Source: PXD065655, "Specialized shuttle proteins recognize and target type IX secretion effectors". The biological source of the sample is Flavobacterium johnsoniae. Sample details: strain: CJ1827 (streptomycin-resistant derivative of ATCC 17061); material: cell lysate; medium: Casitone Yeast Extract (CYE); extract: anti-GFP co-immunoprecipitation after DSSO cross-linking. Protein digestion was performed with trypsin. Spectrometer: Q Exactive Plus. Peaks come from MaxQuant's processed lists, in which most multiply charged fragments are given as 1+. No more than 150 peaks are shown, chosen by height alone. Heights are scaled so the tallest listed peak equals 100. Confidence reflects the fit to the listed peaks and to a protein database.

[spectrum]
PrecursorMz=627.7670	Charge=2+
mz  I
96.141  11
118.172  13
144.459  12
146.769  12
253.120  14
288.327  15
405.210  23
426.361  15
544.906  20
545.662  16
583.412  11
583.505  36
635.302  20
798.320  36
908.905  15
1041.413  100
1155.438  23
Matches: {"VNDQM(+31.99)TETER": 0.90}
Chemical formula: C47H79N15O23S
Precursor error: +0.0 ppm
Explained intensity: 51%
Bond coverage: 5 of 9
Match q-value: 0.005
Source protein: Dipeptidyl-peptidase (SAMN05444388_103407, A0A1M5LBB3)
Residues: 138-147
Order not shown by the fragments: D3-Q4, T6-E7, T8-R10
Peak annotations:
405.21  y3
635.30  y5
798.32  y6
1041.41  y8
1155.44  y9